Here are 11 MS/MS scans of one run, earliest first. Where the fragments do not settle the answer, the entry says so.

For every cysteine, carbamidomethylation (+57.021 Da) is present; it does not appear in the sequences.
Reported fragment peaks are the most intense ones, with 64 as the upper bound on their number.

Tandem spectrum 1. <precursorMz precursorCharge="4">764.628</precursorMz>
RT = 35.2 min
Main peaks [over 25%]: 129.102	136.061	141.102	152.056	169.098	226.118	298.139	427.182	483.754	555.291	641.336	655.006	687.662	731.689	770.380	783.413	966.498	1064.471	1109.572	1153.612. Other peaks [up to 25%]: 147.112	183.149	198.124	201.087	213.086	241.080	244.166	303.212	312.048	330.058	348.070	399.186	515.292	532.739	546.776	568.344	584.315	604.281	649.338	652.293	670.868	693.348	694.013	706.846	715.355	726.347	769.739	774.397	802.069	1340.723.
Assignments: -
Call: unknown

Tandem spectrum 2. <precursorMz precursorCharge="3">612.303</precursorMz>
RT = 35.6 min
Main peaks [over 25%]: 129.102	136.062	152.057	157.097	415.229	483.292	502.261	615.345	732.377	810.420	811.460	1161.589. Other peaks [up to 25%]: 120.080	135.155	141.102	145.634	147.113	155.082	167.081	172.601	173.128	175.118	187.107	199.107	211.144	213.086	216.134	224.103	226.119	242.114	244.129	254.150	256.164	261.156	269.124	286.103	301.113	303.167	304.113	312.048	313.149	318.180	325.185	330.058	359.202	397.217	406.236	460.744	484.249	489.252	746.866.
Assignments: 129.102 is a2, 147.113 is y1, 155.082 is internal PG, 157.097 is b2, 187.107 is internal VS, 213.086 is internal PD, 216.134 is internal SK, 224.103 is internal SPG-H2O, 242.114 is internal SPG, 244.129 is y2-NH3, 256.164 is b3, 261.156 is y2, 269.124 is internal PGN, 303.167 is internal SSK, 318.180 is y3, 325.185 is b4-H2O, 397.217 is y4-H2O, 406.236 is y8 2+, 415.229 is y4, 484.249 is y5-H2O, 502.261 is y5, 615.345 is y6, 811.460 is y8
Call: VGVSSKPDSS(+79.97)PVLSPGNK, weak / VGVSSKPDS(+79.97)SPVLSPGNK, very weak / VGVSS(+79.97)KPDSSPVLSPGNK, very weak / VGVS(+79.97)SKPDSSPVLSPGNK, very weak
The doubt is over which residue is modified.
Taxon: Homo sapiens

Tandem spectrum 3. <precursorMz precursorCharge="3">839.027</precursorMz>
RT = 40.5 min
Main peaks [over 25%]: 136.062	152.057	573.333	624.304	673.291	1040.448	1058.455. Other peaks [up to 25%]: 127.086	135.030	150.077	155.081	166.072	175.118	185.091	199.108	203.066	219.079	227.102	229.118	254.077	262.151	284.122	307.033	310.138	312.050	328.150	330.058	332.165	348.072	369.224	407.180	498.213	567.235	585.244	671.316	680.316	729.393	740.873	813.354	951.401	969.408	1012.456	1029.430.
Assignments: 175.118 is y1, 262.151 is y2, 284.122 is b6-H2O 2+, 310.138 is internal PET-H2O, 328.150 is internal PET, 407.180 is b8 2+, 498.213 is b5, 567.235 is b6-H2O, 573.333 is y5, 585.244 is b6, 680.316 is b7-H2O, 729.393 is y7-H3PO4, 813.354 is b8, 969.408 is b10-H2O, 1029.430 is y9, 1040.448 is b11-H2O, 1058.455 is b11
Call: HTGMASIDSSAPETTSDSS(+79.97)PTLSR, moderate / HTGMASIDSSAPETTSDS(+79.97)SPTLSR, very weak
The doubt is over which residue is modified.
Taxon: Homo sapiens

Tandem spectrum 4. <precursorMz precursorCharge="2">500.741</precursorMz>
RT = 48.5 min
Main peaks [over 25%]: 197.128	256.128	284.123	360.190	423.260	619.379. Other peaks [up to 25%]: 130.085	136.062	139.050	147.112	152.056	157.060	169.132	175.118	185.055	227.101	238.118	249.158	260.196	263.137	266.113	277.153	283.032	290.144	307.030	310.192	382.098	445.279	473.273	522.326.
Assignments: 130.085 is y1-NH3, 147.112 is y1, 169.132 is internal VP-CO, 185.055 is b2-H3PO4, 197.128 is internal VP, 249.158 is internal YL-CO, 260.196 is y2, 263.137 is internal VY, 277.153 is internal YL, 283.032 is b2, 284.123 is b3-H3PO4, 310.192 is y5 2+, 360.190 is internal PVY, 382.098 is b3, 423.260 is y3, 473.273 is internal PVYL, 522.326 is y4, 619.379 is y5
Call: S(+79.97)DVPVYLK, very strong
Molecular formula: C43H70N9O16P
Bond coverage: 6 of 7
Taxon: Homo sapiens
Order not shown by the fragments: S1-D2

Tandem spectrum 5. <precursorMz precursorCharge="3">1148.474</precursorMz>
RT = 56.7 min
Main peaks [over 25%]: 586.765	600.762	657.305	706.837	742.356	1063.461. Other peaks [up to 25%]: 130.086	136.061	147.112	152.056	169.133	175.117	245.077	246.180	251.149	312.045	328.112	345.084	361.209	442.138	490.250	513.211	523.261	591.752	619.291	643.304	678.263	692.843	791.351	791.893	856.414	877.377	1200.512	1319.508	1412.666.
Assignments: -
Call: no reliable match

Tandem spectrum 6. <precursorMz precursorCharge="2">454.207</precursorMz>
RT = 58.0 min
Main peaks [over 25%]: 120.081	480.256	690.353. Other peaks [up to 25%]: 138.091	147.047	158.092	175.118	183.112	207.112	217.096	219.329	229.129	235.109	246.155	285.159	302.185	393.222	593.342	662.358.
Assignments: 120.081 is immonium F, 158.092 is y1-NH3, 175.118 is y1, 207.112 is internal SF-CO, 217.096 is b2-H3PO4, 229.129 is y2-NH3, 235.109 is internal SF, 246.155 is y2, 393.222 is y3, 480.256 is y4, 593.342 is y5, 662.358 is y6-H3PO4
Call: FS(+79.97)ISFAR, very strong
Molecular formula: C39H59N10O13P
Bond coverage: 5 of 6
Taxon: Homo sapiens
Order not shown by the fragments: F1-S2

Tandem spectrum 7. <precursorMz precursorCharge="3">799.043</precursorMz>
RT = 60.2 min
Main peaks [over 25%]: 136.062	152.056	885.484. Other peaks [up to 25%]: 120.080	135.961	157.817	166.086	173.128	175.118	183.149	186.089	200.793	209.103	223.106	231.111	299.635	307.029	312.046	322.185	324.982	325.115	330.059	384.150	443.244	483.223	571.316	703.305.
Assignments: -
Call: unknown

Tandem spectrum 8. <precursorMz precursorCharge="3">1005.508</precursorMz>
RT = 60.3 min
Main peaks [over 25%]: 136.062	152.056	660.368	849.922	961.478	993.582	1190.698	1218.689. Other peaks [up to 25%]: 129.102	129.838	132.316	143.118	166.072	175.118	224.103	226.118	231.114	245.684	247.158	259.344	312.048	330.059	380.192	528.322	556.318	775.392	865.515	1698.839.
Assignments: 143.118 is a2, 175.118 is y1, 226.118 is internal QP, 380.192 is internal PQPG, 528.322 is a5, 556.318 is b5, 660.368 is y6, 775.392 is y7, 849.922 is y16-H3PO4 2+, 865.515 is b8, 961.478 is y8, 993.582 is b9, 1190.698 is a11, 1218.689 is b11, 1698.839 is y16-H3PO4
Call: AVQTRPVLQPQPGSLNS(+79.97)SIWDGSEVLR, very weak / AVQTRPVLQPQPGSLNSS(+79.97)IWDGSEVLR, very weak / AVQTRPVLQPQPGS(+79.97)LNSSIWDGSEVLR, very weak
The doubt is over which residue is modified.
Taxon: Homo sapiens

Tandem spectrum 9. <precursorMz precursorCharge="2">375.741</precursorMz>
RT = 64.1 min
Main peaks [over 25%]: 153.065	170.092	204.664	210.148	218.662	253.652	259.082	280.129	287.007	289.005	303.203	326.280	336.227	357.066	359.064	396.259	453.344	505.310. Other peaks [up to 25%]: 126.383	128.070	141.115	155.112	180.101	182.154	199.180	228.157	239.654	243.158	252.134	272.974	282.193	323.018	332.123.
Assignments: -
Call: unassigned

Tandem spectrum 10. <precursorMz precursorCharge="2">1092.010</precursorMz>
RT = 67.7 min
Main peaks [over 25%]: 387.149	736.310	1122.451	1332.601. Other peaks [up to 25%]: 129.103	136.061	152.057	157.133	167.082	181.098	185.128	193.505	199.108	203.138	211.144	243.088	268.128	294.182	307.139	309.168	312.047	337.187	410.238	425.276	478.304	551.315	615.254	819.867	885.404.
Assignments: 185.128 is y2-H2O, 199.108 is b2-NH3, 203.138 is y2, 211.144 is internal PL, 387.149 is internal DPSS, 425.276 is internal PTLL, 736.310 is b8, 885.404 is b19-H3PO4 2+, 1122.451 is b12, 1332.601 is b14
Call: KSSSSSGDPSSDPLGS(+79.97)PTLLAL, weak

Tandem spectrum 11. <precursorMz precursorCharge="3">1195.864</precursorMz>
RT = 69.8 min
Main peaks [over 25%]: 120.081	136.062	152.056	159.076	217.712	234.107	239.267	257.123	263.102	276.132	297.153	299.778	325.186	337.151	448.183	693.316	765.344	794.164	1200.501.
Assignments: -
Call: unidentified

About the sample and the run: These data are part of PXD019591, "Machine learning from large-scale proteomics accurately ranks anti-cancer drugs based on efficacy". Biological source: Homo sapiens. Proteomic and phosphoproteomic profiling of a panel of AML, esophageal and hepatocellular carcinoma cell lines, each grown in three independent cultures, to train a machine learning model that ranks anti-cancer drugs by efficacy. Runs are basal profiles without drug treatment. Recorded for this sample: material: cancer cell line. The proteins had been digested by trypsin. Measurements were performed with Q Exactive Plus as the instrument.